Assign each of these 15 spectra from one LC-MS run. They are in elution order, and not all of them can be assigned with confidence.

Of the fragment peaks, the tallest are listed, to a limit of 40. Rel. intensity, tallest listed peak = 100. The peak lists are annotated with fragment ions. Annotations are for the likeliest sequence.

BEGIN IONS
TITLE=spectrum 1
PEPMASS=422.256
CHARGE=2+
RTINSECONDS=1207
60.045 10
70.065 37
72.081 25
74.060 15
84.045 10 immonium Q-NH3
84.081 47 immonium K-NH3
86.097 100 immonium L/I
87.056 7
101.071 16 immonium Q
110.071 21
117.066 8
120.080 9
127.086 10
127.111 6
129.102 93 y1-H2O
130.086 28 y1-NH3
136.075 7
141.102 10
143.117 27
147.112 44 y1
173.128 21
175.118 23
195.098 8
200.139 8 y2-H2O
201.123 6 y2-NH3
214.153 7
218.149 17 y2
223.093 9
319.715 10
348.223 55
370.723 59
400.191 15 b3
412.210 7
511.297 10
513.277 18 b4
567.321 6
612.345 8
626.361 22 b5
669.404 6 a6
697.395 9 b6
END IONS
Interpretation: RQDLLAK
Assignment confidence: 0.80
Close rivals: NRELLAK [0.10]

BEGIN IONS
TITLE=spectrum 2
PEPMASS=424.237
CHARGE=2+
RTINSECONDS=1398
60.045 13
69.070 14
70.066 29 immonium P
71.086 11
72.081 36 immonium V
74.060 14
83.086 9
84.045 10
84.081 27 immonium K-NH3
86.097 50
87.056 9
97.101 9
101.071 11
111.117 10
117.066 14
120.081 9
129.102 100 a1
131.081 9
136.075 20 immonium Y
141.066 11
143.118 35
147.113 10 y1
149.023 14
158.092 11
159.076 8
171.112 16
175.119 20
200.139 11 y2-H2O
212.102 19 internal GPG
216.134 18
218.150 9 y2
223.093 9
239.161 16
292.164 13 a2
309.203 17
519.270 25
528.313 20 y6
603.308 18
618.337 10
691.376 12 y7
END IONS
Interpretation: (cam)-VYGPGVAK
Assignment confidence: 0.75

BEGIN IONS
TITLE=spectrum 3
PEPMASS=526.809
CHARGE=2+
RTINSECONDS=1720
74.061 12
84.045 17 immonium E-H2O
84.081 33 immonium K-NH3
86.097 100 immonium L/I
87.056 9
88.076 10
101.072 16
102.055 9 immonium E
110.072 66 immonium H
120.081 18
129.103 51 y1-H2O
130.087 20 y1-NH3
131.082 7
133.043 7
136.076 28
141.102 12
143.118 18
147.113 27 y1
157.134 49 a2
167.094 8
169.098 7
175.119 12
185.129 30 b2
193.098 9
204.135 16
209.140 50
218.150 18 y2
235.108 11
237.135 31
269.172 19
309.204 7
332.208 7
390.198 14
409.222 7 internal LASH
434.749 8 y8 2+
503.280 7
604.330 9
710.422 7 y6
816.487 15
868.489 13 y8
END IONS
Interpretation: ALASHLIEAK
Assignment confidence: 0.65

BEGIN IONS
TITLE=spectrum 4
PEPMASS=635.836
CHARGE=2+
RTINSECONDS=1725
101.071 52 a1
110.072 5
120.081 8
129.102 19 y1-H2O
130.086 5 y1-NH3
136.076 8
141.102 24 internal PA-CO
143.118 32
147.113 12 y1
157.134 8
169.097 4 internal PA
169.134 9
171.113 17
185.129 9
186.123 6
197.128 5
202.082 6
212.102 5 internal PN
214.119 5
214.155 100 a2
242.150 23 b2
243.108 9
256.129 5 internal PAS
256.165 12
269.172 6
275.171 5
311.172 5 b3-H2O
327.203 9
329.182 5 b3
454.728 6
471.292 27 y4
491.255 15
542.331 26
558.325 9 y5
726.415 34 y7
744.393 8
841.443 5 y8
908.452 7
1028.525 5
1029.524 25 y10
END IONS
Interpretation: (cam)-ALSTDPASPNLK
Assignment confidence: 0.70

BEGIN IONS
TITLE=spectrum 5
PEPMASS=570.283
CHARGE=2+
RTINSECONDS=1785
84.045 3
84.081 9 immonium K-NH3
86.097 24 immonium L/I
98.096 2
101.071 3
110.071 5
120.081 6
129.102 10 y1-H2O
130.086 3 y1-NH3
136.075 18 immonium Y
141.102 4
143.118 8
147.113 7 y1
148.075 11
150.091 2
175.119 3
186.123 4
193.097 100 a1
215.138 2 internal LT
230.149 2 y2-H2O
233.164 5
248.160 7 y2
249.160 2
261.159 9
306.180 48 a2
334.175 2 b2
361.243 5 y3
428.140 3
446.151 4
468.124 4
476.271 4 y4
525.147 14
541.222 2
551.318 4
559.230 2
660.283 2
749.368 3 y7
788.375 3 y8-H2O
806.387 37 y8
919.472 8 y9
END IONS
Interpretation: (cam)-YLGGTDDLTK
Assignment confidence: 0.75

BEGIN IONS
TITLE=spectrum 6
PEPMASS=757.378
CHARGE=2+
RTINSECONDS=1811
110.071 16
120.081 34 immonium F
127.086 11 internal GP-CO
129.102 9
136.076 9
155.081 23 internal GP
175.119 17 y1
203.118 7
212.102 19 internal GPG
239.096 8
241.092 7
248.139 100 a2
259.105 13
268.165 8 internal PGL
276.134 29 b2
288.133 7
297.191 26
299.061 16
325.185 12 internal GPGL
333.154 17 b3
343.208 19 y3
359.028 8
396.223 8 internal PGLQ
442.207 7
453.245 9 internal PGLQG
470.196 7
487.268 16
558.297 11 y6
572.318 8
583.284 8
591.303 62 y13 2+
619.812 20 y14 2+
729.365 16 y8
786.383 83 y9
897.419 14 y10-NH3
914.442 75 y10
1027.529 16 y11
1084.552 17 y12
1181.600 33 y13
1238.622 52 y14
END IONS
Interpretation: (cam)-AFGPGLQGGNAGSPAR
Assignment confidence: 0.40

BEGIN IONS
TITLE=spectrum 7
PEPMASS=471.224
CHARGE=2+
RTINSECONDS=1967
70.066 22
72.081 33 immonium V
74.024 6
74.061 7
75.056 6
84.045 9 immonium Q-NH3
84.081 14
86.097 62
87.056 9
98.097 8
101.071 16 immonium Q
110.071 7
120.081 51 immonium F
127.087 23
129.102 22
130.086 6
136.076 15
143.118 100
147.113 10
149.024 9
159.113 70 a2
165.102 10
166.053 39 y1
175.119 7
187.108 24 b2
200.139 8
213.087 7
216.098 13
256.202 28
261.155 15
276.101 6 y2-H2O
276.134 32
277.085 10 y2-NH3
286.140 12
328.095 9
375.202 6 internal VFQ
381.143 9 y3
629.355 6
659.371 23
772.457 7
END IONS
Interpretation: SVFQVSQM(ox)
Assignment confidence: 0.35

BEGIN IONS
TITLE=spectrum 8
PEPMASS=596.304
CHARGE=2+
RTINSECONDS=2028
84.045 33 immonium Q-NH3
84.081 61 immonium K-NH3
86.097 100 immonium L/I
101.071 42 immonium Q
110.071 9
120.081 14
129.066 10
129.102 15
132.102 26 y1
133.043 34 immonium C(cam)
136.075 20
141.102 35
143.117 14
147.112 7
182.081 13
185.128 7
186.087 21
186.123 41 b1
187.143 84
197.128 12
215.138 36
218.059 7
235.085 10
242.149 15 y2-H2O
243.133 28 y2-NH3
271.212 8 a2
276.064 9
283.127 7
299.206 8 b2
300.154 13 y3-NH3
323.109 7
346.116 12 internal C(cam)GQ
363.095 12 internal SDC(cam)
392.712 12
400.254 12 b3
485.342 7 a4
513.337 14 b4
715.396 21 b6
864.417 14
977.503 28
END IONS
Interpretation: (cam)-KITISDC(cam)GQL
Assignment confidence: 0.90

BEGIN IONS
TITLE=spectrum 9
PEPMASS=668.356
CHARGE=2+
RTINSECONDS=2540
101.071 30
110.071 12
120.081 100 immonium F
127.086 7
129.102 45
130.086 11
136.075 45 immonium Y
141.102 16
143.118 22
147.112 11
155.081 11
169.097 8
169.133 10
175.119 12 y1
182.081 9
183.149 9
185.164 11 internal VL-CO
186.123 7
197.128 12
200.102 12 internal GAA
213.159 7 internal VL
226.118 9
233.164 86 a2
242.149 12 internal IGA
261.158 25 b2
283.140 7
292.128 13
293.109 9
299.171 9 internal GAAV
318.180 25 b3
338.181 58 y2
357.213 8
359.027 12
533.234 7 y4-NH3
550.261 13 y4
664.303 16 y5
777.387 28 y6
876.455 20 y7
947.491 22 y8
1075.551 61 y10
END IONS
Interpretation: FIGAAVLNPDYR
Assignment confidence: 0.99

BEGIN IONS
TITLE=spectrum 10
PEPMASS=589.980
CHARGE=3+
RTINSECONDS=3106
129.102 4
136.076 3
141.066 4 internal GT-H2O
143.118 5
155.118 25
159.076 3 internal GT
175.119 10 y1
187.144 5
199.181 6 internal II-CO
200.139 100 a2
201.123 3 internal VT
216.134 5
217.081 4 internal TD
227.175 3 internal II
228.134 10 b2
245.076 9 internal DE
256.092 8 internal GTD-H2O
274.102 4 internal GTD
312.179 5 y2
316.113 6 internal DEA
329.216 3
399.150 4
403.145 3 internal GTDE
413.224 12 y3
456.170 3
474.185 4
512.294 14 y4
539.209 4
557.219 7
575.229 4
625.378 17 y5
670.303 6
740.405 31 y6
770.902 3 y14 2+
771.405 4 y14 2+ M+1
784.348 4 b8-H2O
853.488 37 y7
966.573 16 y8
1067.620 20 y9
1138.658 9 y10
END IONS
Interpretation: (cam)-GIGTDEATIIDIVTHR
Assignment confidence: 0.65

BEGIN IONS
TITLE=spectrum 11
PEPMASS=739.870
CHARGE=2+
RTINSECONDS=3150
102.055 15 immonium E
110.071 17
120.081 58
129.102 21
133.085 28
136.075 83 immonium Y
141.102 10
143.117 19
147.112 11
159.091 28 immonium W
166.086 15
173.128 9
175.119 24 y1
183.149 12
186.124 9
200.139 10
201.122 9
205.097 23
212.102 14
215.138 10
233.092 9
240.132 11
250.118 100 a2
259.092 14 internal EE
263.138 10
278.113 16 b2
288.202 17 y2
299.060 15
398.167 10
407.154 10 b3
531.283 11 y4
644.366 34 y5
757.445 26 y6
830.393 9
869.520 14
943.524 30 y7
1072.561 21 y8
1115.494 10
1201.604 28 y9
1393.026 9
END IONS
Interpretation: (cam)-GYEEWLLNEIR
Assignment confidence: 0.65

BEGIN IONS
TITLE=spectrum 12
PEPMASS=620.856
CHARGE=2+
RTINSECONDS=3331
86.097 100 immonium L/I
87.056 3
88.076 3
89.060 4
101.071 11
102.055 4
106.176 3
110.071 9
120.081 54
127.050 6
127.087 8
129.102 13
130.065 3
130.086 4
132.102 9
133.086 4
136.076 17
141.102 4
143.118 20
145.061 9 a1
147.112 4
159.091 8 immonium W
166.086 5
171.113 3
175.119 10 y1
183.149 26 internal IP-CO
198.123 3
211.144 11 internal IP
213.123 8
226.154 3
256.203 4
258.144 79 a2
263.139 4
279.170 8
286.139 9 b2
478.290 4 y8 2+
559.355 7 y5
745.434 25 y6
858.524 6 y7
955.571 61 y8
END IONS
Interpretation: (cam)-DIPIWGTLIR
Assignment confidence: 0.65
Close rivals: D(cam)IPIWGTLIR [0.05]

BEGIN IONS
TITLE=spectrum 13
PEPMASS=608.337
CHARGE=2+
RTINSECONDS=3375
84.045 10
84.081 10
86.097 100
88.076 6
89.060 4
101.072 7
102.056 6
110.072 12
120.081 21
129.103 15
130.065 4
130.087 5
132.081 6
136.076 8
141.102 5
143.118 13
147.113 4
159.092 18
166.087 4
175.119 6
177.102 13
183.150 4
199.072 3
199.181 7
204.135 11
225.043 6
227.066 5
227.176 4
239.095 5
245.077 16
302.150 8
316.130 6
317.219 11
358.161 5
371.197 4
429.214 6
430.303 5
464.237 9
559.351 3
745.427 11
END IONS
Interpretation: no reliable match

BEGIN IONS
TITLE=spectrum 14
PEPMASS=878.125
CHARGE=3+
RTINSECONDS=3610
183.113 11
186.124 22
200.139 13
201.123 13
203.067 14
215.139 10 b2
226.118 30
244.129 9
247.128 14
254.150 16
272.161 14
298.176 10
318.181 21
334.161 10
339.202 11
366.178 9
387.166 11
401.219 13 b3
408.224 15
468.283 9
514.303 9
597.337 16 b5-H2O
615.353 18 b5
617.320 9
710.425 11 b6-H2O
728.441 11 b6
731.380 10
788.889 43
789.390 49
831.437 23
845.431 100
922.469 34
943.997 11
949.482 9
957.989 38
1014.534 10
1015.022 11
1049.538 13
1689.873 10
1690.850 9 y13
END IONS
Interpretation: TLWTILDVTDQ(deam)M(ox)WVPVVRTWR
Assignment confidence: 0.25
Close rivals: TLWTILDVTDQM(ox)WVPVVRTWR at M+1 [0.25]

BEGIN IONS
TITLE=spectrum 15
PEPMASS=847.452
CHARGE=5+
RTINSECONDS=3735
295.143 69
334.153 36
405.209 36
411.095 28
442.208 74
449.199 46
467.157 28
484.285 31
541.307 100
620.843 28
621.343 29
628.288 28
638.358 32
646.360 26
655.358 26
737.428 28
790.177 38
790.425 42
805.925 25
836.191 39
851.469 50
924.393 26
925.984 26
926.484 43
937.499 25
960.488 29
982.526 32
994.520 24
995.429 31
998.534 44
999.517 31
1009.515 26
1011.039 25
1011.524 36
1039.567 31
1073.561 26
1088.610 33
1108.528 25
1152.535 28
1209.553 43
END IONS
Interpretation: no peptide assigned

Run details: The sample: material: lung. enzyme=trypsin. Fragmentation by HCD.